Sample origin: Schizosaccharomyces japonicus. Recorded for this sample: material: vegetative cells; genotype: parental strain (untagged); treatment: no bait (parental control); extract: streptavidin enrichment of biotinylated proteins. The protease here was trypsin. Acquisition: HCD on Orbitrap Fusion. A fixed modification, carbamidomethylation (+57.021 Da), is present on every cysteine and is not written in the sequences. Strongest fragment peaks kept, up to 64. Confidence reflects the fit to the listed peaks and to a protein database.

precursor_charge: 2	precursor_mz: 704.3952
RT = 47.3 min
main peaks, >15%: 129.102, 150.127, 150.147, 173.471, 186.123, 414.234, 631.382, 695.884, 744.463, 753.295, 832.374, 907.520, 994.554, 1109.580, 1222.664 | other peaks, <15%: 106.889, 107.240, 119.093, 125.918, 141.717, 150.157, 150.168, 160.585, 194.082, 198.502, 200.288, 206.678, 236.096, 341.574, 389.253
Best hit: GKLDSYLIEITR (prob. 99%)
Formula: C63H106N16O20; Monoisotopic mass: 1406.7769 Da; Error: -0.8 ppm; Backbone bonds with an ion: 7 of 11; From protein: 6-phosphogluconate dehydrogenase, decarboxylating (gnd1, B6K583); Position in protein: 229-240; Precursor neutral mass: 1406.776 Da; Order not fixed by the main ion series: G1-K2, I8-E9, I10-R12
Fragment ions:
186.123: b2
389.253: y3
414.234: b4
631.382: y5
695.884: p-NH3^2
744.463: y6
907.520: y7
994.554: y8
1109.580: y9
1222.664: y10